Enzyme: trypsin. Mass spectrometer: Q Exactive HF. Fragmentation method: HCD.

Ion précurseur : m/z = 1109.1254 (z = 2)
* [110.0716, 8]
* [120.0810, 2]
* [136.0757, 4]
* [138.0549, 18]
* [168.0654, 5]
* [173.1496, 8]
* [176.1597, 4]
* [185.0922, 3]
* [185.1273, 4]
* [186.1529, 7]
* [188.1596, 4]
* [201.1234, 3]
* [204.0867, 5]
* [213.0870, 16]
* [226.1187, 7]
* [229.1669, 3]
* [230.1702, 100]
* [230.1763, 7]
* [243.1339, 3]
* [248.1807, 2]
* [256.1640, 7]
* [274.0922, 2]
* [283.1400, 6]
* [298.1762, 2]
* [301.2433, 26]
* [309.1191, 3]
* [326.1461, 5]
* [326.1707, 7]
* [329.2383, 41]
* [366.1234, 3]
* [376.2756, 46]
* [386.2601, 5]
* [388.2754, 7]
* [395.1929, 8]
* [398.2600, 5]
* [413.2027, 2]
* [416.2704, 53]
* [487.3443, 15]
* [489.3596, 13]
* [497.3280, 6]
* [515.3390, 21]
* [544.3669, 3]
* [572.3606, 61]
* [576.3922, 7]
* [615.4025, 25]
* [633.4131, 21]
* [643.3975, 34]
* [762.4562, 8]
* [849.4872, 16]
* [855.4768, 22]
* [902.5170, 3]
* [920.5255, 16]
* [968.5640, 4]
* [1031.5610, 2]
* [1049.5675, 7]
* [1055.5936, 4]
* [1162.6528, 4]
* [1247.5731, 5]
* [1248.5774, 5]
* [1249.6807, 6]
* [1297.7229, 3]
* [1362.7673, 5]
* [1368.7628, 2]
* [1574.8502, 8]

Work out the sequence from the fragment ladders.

Precursor at m/z 1109.1254 and 2+, hence neutral mass 2216.236 Da.

y ladder (C-terminus first), start = water + proton (19.018):
y1 376.2756: +357.2578 = K(+229.16)
y2 489.3596: +113.0840 = L/I
y3 576.3922: +87.0326 = S
y4 633.4131: +57.0209 = G
y5 762.4562: +129.0431 = E
y6 849.4872: +87.0310 = S
y7 920.5255: +71.0383 = A
y8 1049.5675: +129.0420 = E
y9 1162.6528: +113.0853 = L/I
y10 1249.6807: +87.0279 = S
y11 1362.7673: +113.0866 = L/I
y13 1574.8502: +212.0829 = maybe D + P; order not shown
Beyond the last y ion, up to the whole peptide (MH+): 642.39 = a stretch of undetermined residues

Series: b; read from: N-terminus; start: a proton (1.007):
b1 329.2383: +328.2310 = V with the terminal +229.16
b2 416.2704: +87.0321 = S
b3 515.3390: +99.0686 = V
b4 572.3606: +57.0216 = G
b5 643.3975: +71.0369 = A
b7 855.4768: +212.0793 = maybe D + P; order not shown
b8 968.5640: +113.0872 = L/I
b9 1055.5936: +87.0296 = S
b11 1297.7229: +242.1293 = maybe E + L/I; order not shown
b12 1368.7628: +71.0399 = A

Combined: [TMT6plex]-VSVGA{212.0793}LSLEASEGSLK[TMT6plex]. These steps give only the mass of each gap. L stands for leucine or isoleucine, which have the same mass.

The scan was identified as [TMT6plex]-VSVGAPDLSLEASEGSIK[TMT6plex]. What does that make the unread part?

212.0793: PD, 212.080 by calculation
Its calculated mass is 2216.231 Da, and the precursor gives 2216.236.

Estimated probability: 99%
Marked peaks:
int(PD-CO): 185.09
int(LS): 201.12
int(PD): 213.09
int(GAP): 226.12
whole tag: 230.17
int(LE): 243.13
a1: 301.24
int(PDL): 326.17
b1: 329.24
y1: 376.28
a2: 388.28
b2-H2O: 398.26
int(PDLS): 413.20
b2: 416.27
a3: 487.34
y2: 489.36
b3-H2O: 497.33
b3: 515.34
a4: 544.37
b4: 572.36
y3: 576.39
y4-H2O: 615.40
y4: 633.41
b5: 643.40
y5: 762.46
y6: 849.49
b7: 855.48
y7-H2O: 902.52
y7: 920.53
b8: 968.56
y8-H2O: 1031.56
y8: 1049.57
b9: 1055.59
y9: 1162.65
y10: 1249.68
b11: 1297.72
y11: 1362.77
b12: 1368.76
y13: 1574.85